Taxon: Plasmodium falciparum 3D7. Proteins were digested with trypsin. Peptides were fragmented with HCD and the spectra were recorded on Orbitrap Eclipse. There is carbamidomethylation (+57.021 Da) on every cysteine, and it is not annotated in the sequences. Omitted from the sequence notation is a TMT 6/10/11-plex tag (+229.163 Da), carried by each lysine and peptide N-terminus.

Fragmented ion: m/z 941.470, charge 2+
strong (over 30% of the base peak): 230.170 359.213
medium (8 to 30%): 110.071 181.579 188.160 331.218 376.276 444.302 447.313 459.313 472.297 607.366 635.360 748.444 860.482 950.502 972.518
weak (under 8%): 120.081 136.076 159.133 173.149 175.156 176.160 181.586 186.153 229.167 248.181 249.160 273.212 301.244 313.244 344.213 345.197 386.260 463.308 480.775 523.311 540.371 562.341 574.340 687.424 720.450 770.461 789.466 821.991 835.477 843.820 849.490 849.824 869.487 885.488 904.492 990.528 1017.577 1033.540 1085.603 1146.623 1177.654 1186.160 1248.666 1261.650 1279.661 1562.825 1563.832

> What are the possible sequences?
EIYISDT[Phospho]LDM[Oxidation]K (0.99)

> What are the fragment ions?
whole tag (230.17) | b1 (359.21) | b3 (635.36) | b2 (472.30) | y1 (376.28) | y2-CH4SO (459.31) | b4 (748.44) | a1 (331.22) | a2 (444.30) | a3 (607.37) | b6 (950.50) | imm Y (136.08) | b7-H3PO4 (1033.54) | b9-H3PO4 (1261.65) | y4-CH4SO (687.42) | y3-CH4SO (574.34) | y2 (523.31) | a4 (720.45) | b5 (835.48) | b8-H3PO4 (1146.62)